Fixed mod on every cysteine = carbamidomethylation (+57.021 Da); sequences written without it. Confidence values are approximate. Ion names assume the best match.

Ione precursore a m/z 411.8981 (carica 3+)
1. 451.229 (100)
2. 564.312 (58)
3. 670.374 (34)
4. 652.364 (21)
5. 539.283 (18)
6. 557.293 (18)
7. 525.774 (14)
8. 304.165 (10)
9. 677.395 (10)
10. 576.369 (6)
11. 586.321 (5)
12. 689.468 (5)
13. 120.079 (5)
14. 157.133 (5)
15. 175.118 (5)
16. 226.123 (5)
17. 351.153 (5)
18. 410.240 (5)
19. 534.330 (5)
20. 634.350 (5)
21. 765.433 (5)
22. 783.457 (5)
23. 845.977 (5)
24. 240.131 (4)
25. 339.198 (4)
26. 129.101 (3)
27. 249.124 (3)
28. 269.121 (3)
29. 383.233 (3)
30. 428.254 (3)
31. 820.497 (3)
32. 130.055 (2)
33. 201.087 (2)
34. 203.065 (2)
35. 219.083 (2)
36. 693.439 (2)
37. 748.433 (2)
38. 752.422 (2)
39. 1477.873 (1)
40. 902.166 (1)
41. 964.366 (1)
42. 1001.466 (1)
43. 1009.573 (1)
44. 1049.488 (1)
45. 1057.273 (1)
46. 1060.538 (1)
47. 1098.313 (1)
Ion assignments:
m/z 175.118: y1
m/z 304.165: y2
m/z 451.229: y3
m/z 226.123: y3 2+
m/z 564.312: y4
m/z 677.395: y5
m/z 339.198: y5 2+
m/z 428.254: b4
m/z 557.293: b5
m/z 670.374: b6
m/z 783.457: b7
m/z 240.131: b2-H2O
m/z 410.240: b4-H2O
m/z 539.283: b5-H2O
m/z 652.364: b6-H2O
m/z 383.233: b7-H2O 2+
m/z 201.087: AE internal
m/z 120.079: immonium F
Candidate: EKVAEILFER, secure
Modifications: none
Precursor error: -3.3 ppm
Matched intensity: 77%
Order not shown by the fragments: E1-A4

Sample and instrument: Taxon: Sus scrofa domesticus. Sample conditions: material: spermatozoa. Peptides were generated by digestion with trypsin. Acquisition was done on TripleTOF 5600.